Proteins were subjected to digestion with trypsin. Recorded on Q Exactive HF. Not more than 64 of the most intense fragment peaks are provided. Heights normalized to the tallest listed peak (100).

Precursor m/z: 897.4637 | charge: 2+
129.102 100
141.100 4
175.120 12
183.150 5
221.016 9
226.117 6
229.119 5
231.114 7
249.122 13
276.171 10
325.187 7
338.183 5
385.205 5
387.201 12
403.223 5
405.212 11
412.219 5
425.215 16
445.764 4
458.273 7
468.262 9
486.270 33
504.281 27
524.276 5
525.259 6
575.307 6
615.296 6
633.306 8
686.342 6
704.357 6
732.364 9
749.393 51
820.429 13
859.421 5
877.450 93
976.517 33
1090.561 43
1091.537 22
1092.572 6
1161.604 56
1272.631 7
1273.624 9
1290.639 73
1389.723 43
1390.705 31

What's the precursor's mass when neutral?
From (m/z − 1.00728) × 2 we get 1792.913 Da.

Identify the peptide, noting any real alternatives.
EFKVEANVGAPQVSYR
Reliability: very high, 99%
Not ruled out: none found

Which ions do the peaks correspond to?
ion	m/z
y8	877.450
y12	1290.639
y11	1161.604
y6	749.393
y10	1090.561
y13	1389.723
y9	976.517
b4-H2O	486.270
b4	504.281
y3	425.215
a2	249.122
y7	820.429
y1	175.120
b3-H2O	387.201
b3	405.212
int FK	276.171
y12-NH3	1273.624
y6-NH3	732.364
y12-H2O	1272.631
int PQV	325.187
b6	704.357
int PQ	226.117
b6-H2O	686.342
int VE	229.119
y2	338.183
y4	524.276
int PQVS	412.219

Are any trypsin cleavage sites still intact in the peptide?
1 left uncut: after K3.

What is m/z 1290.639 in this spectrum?
Peak at m/z 1290.639, assigned y12: the last 12 residues (EANVGAPQVSYR), charge 1+.

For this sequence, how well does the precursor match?
The error is +1.1 ppm, given a calculated m/z of 897.4627.

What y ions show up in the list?
y1, y2, y3, y4, y6, y7, y8, y9, y10, y11, y12 and y13.